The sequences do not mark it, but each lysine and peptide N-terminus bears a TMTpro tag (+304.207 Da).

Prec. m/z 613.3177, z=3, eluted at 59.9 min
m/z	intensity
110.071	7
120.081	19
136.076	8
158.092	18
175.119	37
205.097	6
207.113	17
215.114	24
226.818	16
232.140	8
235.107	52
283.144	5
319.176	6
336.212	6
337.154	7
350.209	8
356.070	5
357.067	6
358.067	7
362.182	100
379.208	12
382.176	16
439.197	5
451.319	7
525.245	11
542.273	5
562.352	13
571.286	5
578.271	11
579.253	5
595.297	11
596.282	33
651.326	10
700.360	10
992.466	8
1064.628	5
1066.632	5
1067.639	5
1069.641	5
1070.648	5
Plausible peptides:
1) GVTHFYEPLDAER [80%]
2) something else [20%]
Peak annotations: 110.071 is immonium H, 120.081 is immonium F, 136.076 is immonium Y, 158.092 is y1-NH3, 175.119 is y1, 350.209 is b4^2, 562.352 is b3, 700.360 is y6, 992.466 is y8

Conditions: Digested with trypsin. Acquired on Orbitrap Fusion Lumos.